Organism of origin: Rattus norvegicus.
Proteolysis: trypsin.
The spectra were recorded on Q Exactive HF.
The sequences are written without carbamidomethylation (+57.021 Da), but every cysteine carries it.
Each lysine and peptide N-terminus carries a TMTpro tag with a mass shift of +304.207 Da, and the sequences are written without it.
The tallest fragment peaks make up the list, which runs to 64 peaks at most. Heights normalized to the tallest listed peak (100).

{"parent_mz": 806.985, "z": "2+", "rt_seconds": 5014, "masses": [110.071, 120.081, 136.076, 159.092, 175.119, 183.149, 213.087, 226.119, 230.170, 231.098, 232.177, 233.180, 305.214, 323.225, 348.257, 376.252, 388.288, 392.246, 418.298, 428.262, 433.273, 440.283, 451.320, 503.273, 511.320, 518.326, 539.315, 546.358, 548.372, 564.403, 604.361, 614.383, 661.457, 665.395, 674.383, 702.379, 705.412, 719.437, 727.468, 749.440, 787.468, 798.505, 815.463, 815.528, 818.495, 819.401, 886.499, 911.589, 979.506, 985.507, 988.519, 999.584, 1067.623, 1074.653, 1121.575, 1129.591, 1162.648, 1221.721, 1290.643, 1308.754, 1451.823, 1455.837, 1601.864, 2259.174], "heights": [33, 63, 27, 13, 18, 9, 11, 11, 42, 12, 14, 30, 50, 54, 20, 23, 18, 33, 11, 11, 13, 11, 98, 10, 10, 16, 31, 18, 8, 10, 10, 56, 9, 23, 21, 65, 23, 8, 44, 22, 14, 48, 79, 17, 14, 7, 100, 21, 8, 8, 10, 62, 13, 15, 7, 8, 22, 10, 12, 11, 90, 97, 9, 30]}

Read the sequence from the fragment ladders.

The neutral mass of the precursor (m/z 806.985, 2+) is 1611.955 Da.

y ladder (C-terminus first), start = water + proton (19.018):
y1 451.320: +432.302 = K(+304.21)
y2 614.383: +163.063 = Y
y3 727.468: +113.085 = L/I
y4 798.505: +71.037 = A
y5 911.589: +113.084 = L/I
y6 1074.653: +163.064 = Y
y7 1221.721: +147.068 = F
From the end of the y ladder to the whole peptide (MH+): 391.24 = S with the terminal +304.21

Beginning at a proton (1.007), read the b ions from the N-terminus:
b1 392.246: +391.239 = S with the terminal +304.21
b2 539.315: +147.069 = F
b3 702.379: +163.064 = Y
b4 815.463: +113.084 = L/I
b5 886.499: +71.036 = A
b6 999.584: +113.085 = L/I
b7 1162.648: +163.064 = Y
MH+ less water exceeds the last b ion by 432.30, corresponding to K(+304.21)

The matched peptide is SFYLALYK, calculated mass 1611.952 Da. Telling L from I takes more than these masses.

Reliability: 99%
Fragment annotation:
imm. F 120.081
imm. Y 136.076
cleaved tag 305.214
b1 392.246
y1 451.320
a2 511.320
b2 539.315
y2 614.383
a3 674.383
b3 702.379
y3 727.468
a4 787.468
y4 798.505
b4 815.463
b5 886.499
y5 911.589
b6 999.584
y6 1074.653
b7 1162.648
y7 1221.721